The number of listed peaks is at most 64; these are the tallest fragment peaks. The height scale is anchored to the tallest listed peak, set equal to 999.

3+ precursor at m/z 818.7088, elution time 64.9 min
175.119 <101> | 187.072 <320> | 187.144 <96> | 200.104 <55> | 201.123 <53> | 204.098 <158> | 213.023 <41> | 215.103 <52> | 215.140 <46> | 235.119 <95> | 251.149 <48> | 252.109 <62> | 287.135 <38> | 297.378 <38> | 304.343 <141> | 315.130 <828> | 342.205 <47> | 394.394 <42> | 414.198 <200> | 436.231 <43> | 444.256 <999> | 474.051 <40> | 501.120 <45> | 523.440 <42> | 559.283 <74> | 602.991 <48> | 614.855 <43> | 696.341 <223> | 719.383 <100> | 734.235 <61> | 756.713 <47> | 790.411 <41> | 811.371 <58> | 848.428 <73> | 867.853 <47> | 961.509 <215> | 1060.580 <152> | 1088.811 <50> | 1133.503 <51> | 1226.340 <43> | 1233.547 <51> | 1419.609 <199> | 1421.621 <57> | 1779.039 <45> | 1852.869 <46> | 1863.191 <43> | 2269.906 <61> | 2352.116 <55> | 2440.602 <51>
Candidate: DAQVWANHLADTSSFDHDPTAR (confidence 90%)
Calculated mass: 2453.0996 Da; Matched intensity: 59%; Bonds covered: 10 of 21
Ion assignments: y4 (444.256) | b3 (315.130) | b2 (187.072) | y6 (696.341) | b4 (414.198) | y13 (1419.609) | y1 (175.119) | y5 (559.283) | int. NH (252.109) | y7 (811.371) | int. AQ (200.104) | y11 (1233.547) | int. HL (251.149) | int. ANHL (436.231) | a3 (287.135)

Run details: Protease used: trypsin. Recorded on Q Exactive.